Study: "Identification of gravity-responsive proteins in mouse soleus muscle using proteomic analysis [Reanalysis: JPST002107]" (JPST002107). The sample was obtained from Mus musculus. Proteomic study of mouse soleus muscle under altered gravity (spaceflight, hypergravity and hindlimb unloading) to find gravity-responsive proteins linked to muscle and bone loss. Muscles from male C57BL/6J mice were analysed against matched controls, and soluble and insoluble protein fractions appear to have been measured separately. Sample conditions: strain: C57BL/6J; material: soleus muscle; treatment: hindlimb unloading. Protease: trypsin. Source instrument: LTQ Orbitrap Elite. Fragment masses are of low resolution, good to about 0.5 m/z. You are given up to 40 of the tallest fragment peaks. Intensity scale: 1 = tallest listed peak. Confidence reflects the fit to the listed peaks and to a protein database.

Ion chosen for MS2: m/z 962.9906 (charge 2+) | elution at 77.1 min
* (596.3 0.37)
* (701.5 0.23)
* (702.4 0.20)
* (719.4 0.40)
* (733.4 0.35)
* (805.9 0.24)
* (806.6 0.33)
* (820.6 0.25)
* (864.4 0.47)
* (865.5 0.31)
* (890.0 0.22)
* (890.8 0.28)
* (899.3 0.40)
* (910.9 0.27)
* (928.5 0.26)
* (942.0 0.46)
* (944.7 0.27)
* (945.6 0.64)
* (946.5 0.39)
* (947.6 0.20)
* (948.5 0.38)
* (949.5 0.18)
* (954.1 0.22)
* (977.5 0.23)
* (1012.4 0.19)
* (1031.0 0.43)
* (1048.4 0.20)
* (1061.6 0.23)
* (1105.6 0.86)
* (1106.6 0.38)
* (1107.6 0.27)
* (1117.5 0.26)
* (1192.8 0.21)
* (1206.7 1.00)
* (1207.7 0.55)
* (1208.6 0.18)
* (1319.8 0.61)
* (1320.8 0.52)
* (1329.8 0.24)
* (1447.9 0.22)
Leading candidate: NSIYKLTGAIMHFGNMK
Probability correct: 0.99
Mods: none; Molecular formula: C86H137N23O23S2; Error: -1.7 ppm; Explained intensity: 62%; Backbone bonds with an ion: 10 of 16; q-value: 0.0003; Order not shown by the fragments: N1-I3, G8-A9, F13-M16
Assigned peaks:
- 596.3: y5
- 701.5: b6-H2O
- 719.4: b6
- 733.4: y6
- 805.9: y14++
- 820.6: b7
- 864.4: y7
- 865.5: y7 iso1
- 890.0: b16++
- 948.5: b9
- 949.5: b9 iso1
- 954.1: precursor-H2O++
- 977.5: y8
- 1061.6: b10
- 1105.6: y10
- 1106.6: y10 iso1
- 1192.8: b11
- 1206.7: y11
- 1207.7: y11 iso1
- 1319.8: y12
- 1320.8: y12 iso1
- 1329.8: b12
- 1447.9: y13